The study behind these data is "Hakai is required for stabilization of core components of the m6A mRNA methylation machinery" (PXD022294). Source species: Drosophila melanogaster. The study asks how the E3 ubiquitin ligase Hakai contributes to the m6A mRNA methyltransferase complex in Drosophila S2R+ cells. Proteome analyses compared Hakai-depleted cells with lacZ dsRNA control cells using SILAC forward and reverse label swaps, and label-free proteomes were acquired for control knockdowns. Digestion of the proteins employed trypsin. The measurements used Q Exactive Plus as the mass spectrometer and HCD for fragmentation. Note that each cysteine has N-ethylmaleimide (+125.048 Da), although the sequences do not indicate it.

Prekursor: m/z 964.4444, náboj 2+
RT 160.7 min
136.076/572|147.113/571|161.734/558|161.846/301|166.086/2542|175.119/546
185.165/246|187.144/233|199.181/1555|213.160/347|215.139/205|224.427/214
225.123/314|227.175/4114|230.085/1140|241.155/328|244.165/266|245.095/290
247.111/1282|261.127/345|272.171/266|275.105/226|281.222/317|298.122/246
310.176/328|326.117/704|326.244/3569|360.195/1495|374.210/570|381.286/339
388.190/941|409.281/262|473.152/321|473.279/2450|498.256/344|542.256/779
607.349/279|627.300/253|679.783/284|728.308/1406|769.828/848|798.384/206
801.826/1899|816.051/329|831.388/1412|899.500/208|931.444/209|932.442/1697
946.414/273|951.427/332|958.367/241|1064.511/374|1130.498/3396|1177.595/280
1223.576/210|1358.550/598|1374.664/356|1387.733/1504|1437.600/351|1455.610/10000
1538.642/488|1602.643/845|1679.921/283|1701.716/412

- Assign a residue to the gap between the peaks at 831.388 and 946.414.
  The difference is 115.026, which corresponds to aspartate (D), residue mass 115.027.

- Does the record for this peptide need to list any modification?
  Yes. Reportable: oxidation on M4.

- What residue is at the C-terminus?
  It is lysine (K).

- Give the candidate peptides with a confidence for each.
  ILVM(ox)PCPSDGFESTYK (confident)

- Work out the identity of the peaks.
  136.076 Y immonium, 147.113 y1, 185.165 internal-LV-CO, 199.181 a2, 213.160 internal-LV, 227.175 b2, 245.095 internal-M(ox)P, 247.111 internal-VM(ox), 298.122 internal-PC-CO, 310.176 y2, 326.117 internal-PC, 326.244 b3, 360.195 internal-LVM(ox), 409.281 b4-CH4SO, 473.152 internal-M(ox)PC, 473.279 b4, 498.256 y4, 627.300 y5, 679.783 y11 2+, 728.308 y12 2+, 769.828 y13-CH4SO 2+, 798.384 b6, 801.826 y13 2+, 831.388 y7, 932.442 prec-CH4SO 2+, 946.414 y8, 1130.498 y10, 1358.550 y11, 1437.600 y12-H2O, 1455.610 y12, 1538.642 y13-CH4SO, 1602.643 y13, 1701.716 y14